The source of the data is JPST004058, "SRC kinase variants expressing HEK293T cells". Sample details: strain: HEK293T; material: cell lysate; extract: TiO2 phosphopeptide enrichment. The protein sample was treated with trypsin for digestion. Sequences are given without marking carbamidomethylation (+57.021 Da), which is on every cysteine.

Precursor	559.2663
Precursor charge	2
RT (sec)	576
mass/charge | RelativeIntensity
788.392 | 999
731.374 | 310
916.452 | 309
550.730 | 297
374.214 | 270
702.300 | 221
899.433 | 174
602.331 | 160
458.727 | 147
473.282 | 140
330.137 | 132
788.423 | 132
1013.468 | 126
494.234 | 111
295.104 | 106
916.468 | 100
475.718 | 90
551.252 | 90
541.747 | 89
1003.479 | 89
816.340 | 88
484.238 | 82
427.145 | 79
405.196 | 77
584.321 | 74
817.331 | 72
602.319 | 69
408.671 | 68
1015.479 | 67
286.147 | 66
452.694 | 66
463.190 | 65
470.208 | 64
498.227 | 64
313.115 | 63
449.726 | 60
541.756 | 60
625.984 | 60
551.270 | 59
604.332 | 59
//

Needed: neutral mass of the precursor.
Mass (neutral) 1116.518 Da, computed as (m/z − 1.00728) × 2.

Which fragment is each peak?
y3+ +AQR at 374.214, y4+ +V at 473.282, y5+ +E at 602.331, y6+ +E at 731.374, y7+ +G at 788.392, y8+ +Q at 916.452, y8++ at 458.727, y9+ +S at 1003.479, b3+ +NSQ at 330.137, y2-NH3+ at 286.147, y5-H2O+ at 584.321, y8-NH3+ at 899.433, y8-H2O++ at 449.726, b3-NH3+ at 313.115

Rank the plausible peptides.
1. NSQGEEVAQR, 0.99

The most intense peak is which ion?
Assignment for m/z 788.392: y7+, i.e. the last 7 residues (GEEVAQR), charge 1+.